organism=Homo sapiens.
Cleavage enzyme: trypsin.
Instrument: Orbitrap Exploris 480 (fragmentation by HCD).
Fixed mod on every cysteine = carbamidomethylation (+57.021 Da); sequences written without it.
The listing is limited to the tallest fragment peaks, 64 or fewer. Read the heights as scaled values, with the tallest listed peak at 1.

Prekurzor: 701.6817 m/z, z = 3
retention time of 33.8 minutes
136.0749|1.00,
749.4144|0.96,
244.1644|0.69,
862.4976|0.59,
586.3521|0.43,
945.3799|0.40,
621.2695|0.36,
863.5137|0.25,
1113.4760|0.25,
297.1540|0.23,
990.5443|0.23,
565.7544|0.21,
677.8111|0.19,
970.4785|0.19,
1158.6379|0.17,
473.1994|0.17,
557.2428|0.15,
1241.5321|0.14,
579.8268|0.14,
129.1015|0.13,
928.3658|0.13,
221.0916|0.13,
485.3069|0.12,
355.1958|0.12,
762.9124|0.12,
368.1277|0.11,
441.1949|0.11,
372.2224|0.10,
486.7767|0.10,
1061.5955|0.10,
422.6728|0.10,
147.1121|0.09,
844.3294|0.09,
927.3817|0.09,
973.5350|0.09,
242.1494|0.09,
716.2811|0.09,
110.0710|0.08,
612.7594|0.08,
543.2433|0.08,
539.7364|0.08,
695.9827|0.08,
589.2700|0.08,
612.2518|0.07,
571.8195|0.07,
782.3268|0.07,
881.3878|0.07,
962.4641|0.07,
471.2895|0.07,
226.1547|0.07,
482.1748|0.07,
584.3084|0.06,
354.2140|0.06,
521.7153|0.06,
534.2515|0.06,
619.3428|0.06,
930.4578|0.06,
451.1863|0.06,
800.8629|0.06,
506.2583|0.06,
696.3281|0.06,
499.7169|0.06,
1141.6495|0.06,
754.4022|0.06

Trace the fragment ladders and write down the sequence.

The neutral mass of the precursor (m/z 701.6817, 3+) is 2102.023 Da.

Here is the y series, read from the C-terminus and starting from water plus a proton (19.018):
y1 147.1121: +128.0943 = K
y2 244.1644: +97.0523 = P
y3 372.2224: +128.0580 = Q
y4 485.3069: +113.0845 = L/I
y5 586.3521: +101.0452 = T
y6 749.4144: +163.0623 = Y
y7 862.4976: +113.0832 = L/I
y8 990.5443: +128.0467 = Q
y9 1061.5955: +71.0512 = A
y10 1158.6379: +97.0424 = P
What remains between the final y ion and the whole peptide (MH+)? 944.39 = an unread stretch

b ladder (N-terminus first), start = proton (1.007):
b2 221.0916: +220.0843 = a mass that would fit G + Y
b3 368.1277: +147.0361 = M(+15.99)
b4 482.1748: +114.0471 = N
b6 716.2811: +234.1063 = a mass that would fit A + Y, or F + S, or H + P
b7 844.3294: +128.0483 = Q
b8 945.3799: +101.0505 = T
b10 1113.4760: +168.0961 = a mass that would fit A + P
b11 1241.5321: +128.0561 = Q

Partial sequence: <220.0843>M[Oxidation]N<234.1063>QTPAQLYTLQPK. Read L as L or I.

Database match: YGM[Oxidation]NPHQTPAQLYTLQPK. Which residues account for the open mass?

220.0843: YG, 220.085 by calculation
234.1063: PH, 234.112 by calculation
Its calculated mass is 2102.026 Da, and the precursor gives 2102.023.

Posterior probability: 0.99
Peak labels: 110.0710: H immonium; 129.1015: y1-H2O; 136.0749: Y immonium; 147.1121: y1; 221.0916: b2; 226.1547: y2-H2O; 242.1494: int. QL; 244.1644: y2; 297.1540: int. PAQ; 354.2140: y3-H2O; 355.1958: y3-NH3; 368.1277: b3; 372.2224: y3; 422.6728: b7^2; 473.1994: b8^2; 482.1748: b4; 485.3069: y4; 486.7767: y8-H2O^2; 506.2583: int. QLYT; 521.7153: b9^2; 557.2428: b10^2; 579.8268: y10^2; 586.3521: y5; 612.7594: b11-NH3^2; 621.2695: b11^2; 677.8111: b12^2; 716.2811: b6; 749.4144: y6; 754.4022: y13-NH3^2; 762.9124: y13^2; 800.8629: b14-H2O^2; 844.3294: b7; 862.4976: y7; 881.3878: b8-CH4SO; 927.3817: b8-H2O; 928.3658: b8-NH3; 945.3799: b8; 970.4785: y17^2; 973.5350: y8-NH3; 990.5443: y8; 1061.5955: y9; 1113.4760: b10; 1158.6379: y10; 1241.5321: b11